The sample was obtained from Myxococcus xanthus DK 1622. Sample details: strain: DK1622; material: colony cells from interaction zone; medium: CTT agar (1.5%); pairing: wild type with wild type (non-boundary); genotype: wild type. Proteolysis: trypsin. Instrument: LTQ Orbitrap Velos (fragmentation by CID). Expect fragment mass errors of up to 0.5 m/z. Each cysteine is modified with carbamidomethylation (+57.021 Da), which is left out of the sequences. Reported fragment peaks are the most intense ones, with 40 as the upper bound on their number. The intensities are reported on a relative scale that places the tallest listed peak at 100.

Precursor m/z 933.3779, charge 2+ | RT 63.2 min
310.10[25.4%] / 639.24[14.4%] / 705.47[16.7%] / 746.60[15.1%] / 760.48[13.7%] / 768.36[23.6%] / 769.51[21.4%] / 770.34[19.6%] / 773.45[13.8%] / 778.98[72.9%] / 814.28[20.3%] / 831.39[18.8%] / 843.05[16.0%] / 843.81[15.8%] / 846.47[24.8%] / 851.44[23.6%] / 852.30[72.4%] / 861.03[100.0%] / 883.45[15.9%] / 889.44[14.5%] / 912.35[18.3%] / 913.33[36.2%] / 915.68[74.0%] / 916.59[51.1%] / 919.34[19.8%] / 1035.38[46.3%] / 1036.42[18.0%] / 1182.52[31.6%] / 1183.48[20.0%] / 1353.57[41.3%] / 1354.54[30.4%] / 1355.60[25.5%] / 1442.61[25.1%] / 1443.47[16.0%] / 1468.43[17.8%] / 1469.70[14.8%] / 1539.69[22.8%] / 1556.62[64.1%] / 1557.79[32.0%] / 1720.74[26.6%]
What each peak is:
310.10 y2
639.24 y5
1035.38 y8
1182.52 y9
1353.57 y11
852.30 y14(2+)
831.39 b7
1355.60 b11
1442.61 b12
1556.62 b13
919.34 y7-NH3
843.05 y14-H2O(2+)
814.28 b7-NH3
912.35 b8-H2O
1539.69 b13-NH3
1036.42 y8+i
1183.48 y9+i
1354.54 y11+i
1443.47 b12+i
1557.79 b13+i
Proposed peptide: YFSDGNFVCHQSNYQ
Assignment confidence: very strong
Modifications: only the fixed ones
Molecular formula: C82H108N22O27S
Mass error: -3.3 ppm
Backbone bonds with an ion: 8 of 14
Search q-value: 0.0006
From protein: Uncharacterized protein (MXAN_4860, Q1D2V4)
Residues: 308-322
Order not shown by the fragments: F2-D4, G5-N6, V8-H10, Y14-Q15